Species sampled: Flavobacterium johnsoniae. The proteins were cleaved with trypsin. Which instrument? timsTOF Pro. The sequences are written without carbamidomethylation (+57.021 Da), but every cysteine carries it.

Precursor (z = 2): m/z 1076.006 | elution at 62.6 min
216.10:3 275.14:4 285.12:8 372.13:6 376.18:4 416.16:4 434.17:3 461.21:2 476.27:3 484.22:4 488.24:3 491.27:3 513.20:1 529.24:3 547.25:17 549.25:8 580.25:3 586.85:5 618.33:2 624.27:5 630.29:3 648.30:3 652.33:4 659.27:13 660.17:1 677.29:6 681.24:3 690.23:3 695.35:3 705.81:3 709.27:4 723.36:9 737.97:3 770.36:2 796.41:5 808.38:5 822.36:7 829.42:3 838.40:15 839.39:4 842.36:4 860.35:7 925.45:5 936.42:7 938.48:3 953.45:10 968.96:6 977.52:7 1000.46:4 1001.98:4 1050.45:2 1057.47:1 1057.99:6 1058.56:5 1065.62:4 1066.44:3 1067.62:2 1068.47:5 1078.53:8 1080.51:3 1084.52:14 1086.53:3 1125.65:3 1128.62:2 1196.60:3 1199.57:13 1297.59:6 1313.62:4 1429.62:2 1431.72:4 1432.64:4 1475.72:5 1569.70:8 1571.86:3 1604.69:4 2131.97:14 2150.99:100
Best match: NTSMLEYLDFVDAYLDNK
Est. probability: 0.99
Modifications: none
Molecular formula: C96H143N21O33S
Calculated monoisotopic mass: 2149.9878 Da
Intensity explained: 48%
Bond coverage: 10 of 17
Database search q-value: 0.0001
Measured neutral mass: 2149.997 Da
Order taken from the database: N1-T2, S3-M4, Y7-L8, F10-V11, Y14-L15, D16-K18
Labelled peaks: 216.10 -> b2+ | 275.14 -> a3+ | 285.12 -> b3-H2O+ | 376.18 -> y3+ | 416.16 -> b4-H2O+ | 434.17 -> b4+ | 461.21 -> int SMLE | 529.24 -> b5-H2O+ | 547.25 -> b5+ | 648.30 -> y11-NH3++ | 652.33 -> y5+ | 659.27 -> b6-NH3+ | 723.36 -> y6+ | 838.40 -> y7+ | 1050.45 -> b9-NH3+ | 1084.52 -> y9+ | 1199.57 -> y10+ | 1313.62 -> b11+ | 1475.72 -> y12+ | 2150.99 -> precursor+